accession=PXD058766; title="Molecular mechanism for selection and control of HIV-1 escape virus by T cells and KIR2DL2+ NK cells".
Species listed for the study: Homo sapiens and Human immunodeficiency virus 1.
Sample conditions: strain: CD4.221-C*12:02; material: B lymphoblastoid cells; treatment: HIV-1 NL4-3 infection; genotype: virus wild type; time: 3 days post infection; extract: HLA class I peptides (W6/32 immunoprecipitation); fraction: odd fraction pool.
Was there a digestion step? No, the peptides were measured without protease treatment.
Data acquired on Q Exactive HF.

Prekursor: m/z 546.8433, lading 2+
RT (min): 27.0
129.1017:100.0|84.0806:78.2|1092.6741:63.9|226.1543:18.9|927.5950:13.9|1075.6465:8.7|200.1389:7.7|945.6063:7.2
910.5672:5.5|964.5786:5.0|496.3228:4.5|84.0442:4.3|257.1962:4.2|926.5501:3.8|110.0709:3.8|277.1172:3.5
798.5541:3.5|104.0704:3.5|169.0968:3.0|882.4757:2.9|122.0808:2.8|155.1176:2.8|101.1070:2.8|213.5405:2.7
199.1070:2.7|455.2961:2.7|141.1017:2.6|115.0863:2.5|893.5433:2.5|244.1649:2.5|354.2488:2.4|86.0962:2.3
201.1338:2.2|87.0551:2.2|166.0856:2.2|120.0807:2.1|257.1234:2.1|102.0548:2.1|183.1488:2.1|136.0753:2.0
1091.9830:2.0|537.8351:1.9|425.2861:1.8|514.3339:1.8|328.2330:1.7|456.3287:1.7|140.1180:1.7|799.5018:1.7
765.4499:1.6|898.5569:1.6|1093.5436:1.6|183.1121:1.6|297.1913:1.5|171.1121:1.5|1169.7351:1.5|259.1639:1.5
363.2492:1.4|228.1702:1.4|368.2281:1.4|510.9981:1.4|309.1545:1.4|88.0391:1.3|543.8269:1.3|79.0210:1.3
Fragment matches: y1 +F 166.0856, y6 765.4499, y7 +K 893.5433, y8 +A 964.5786, b2 +KA 200.1389, b3 +K 328.2330, b4 +K 456.3287, b7 +KTL 798.5541, b8 +E 927.5950, y2-H2O 277.1172, b2-NH3 183.1121, b8-NH3 910.5672, b8-H2O^2+ 455.2961, a1 101.1070, precursor-H2O^2+ 537.8351, precursor 1092.6741, E-H2O immonium 84.0442, K-NH3 immonium 84.0806, L/I immonium 86.0962, E immonium 102.0548, F immonium 120.0807
ID: KAKKKTLEF
Match probability: 0.90
PTMs: none
Precursor mass error: +1.6 ppm
Share of listed intensity explained: 49%
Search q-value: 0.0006
Observed mass: 1091.672 Da
Order taken from the database: K5-L7